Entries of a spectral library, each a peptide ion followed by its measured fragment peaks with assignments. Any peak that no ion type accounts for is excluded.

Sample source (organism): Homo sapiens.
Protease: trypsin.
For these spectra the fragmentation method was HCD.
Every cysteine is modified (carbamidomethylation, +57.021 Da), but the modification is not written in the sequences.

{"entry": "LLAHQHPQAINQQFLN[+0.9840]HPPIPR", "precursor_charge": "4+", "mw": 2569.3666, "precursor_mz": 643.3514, "moz": [101.072, 110.072, 120.081, 175.119, 199.181, 209.104, 226.119, 227.176, 272.172, 290.185, 297.156, 337.162, 463.254, 474.221, 482.310, 563.332, 579.363, 612.337, 672.394, 676.365, 700.390, 716.422, 740.395, 831.449, 944.534, 1091.599], "rel": [5, 27, 29, 3, 34, 5, 10, 16, 8, 9, 2, 3, 3, 3, 12, 7, 100, 7, 8, 2, 26, 26, 5, 18, 7, 3], "assignment": ["Imm-Q", "Imm-H", "Imm-F", "y1", "a2", "internal-AH", "internal-PQ", "b2", "y2", "y5++", "internal-PQA", "internal-AHQ", "b8++", "internal-AHQH", "y4", "b5", "y5", "b11++", "a6", "b12++", "b6", "y6", "b13++", "y7", "y8", "y9"]}
Posterior probability: 99%

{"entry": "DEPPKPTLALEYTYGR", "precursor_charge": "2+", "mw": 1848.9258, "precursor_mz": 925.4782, "moz": [136.077, 217.084, 226.157, 245.079, 323.210, 342.133, 659.319, 706.391, 754.914, 788.357, 794.930, 803.442, 858.959, 867.963, 901.451, 916.473, 916.967, 972.483, 1085.562, 1186.630, 1283.675, 1411.768, 1508.821], "rel": [2, 2, 12, 5, 31, 3, 4, 3, 4, 2, 2, 100, 14, 8, 3, 2, 5, 9, 8, 2, 43, 4, 10], "assignment": ["Imm-Y", "a2", "internal-PK", "b2", "internal-PPK", "b3", "y5", "y12++", "y13++", "y6", "y14-NH3++", "y14++", "y15-H2O++", "y15++", "y7", "p-H2O++", "p-NH3++", "y8", "y9", "y10", "y11", "y12", "y13"]}
Posterior probability: 99%

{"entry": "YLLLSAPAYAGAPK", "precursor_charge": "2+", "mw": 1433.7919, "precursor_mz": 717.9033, "moz": [136.076, 169.097, 199.180, 227.175, 244.166, 249.160, 277.155, 315.203, 332.160, 372.225, 387.711, 390.239, 403.198, 443.261, 460.218, 531.255, 606.324, 774.414, 845.451, 932.483, 1045.568, 1158.651], "rel": [40, 4, 14, 12, 15, 76, 100, 4, 6, 13, 6, 37, 5, 11, 5, 19, 9, 75, 27, 79, 41, 26], "assignment": ["Imm-Y", "internal-AP", "internal-LL-CO", "internal-LL", "y2", "a2", "b2", "y3", "internal-PAY", "y4", "y8++", "b3", "internal-APAY", "y5", "internal-PAYAG", "internal-PAYAGA", "y6", "y8", "y9", "y10", "y11", "y12"]}
Posterior probability: 99%